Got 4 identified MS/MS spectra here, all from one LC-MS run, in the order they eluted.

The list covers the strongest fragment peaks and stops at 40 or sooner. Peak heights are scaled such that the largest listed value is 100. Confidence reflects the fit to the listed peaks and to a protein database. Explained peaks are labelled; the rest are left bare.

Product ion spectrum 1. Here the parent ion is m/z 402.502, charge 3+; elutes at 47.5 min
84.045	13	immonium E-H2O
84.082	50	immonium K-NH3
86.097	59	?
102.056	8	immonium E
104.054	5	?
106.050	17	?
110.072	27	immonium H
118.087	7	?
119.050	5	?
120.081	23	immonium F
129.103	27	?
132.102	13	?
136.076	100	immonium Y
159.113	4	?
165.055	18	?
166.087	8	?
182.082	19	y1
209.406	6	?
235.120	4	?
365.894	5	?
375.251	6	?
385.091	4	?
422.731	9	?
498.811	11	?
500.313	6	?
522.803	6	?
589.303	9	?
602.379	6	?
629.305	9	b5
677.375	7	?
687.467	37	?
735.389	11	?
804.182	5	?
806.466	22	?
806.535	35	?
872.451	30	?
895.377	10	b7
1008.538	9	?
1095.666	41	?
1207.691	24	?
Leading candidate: KTFDHYCEY, 90%
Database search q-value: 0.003 | Organism: Homo sapiens | Order not fixed by the main ion series: K1-H5, Y6-C7

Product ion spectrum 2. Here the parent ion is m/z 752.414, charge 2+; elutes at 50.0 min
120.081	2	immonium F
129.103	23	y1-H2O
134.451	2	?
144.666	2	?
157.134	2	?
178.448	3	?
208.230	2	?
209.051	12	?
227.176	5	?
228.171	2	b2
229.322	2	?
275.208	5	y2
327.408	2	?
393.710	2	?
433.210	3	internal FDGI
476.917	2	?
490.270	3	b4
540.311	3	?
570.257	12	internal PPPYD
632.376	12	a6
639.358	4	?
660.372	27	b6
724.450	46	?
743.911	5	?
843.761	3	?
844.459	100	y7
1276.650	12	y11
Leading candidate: KVFDGIPPPYDKK, 90%
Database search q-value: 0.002 | Order not fixed by the main ion series: K1-V2, F3-D4, G5-I6, P7-D11

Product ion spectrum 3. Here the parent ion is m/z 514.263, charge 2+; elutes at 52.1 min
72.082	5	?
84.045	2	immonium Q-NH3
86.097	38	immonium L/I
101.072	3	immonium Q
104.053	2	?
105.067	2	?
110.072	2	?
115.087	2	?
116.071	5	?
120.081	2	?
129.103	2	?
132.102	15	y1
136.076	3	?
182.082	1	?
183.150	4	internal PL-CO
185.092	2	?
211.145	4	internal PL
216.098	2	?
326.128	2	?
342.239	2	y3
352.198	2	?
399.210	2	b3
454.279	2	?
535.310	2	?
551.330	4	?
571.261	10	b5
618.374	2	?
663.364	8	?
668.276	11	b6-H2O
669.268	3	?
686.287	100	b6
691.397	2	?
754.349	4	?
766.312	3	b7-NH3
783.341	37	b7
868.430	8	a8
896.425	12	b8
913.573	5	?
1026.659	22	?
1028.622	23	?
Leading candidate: RQNGDDPLL, 99%
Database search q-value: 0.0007 | Organism: Homo sapiens | Order not fixed by the main ion series: R1-N3, G4-D5

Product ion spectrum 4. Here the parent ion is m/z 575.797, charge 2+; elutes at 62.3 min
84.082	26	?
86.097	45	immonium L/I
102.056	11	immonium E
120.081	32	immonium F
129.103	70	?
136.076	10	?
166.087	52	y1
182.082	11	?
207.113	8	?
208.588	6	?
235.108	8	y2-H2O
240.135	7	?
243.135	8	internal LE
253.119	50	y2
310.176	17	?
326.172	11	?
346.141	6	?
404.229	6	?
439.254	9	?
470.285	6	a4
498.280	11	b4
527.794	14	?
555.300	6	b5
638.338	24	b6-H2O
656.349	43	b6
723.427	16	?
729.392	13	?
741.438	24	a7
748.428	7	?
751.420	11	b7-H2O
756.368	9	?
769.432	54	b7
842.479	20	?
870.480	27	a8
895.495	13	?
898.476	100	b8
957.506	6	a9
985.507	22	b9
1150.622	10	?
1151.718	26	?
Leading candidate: RQNVGTLESF, 99%
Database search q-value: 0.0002 | Organism: Homo sapiens | Order not fixed by the main ion series: R1-V4
Further peaks fit a co-eluting peptide: KQFPEVIKY, charge 2, m/z 576.33; its peaks: y1 (182.082); y2 (310.176); b3 (404.229); b6 (729.392); y6 (748.428); b7 (842.479); y7 (895.495)

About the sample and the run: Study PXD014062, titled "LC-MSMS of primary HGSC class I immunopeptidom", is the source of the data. The sample material stems from Homo sapiens. Survey of the MHC class I immunopeptidome of primary high-grade serous ovarian cancer tumors to find tumor-specific antigens, including those from non-exonic and aberrantly expressed sequences. Each tumor was analysed separately, with some tumors injected twice; there are no treatment or control groups. These peptides were analyzed without prior protease digestion. Spectrometer: Q Exactive HF.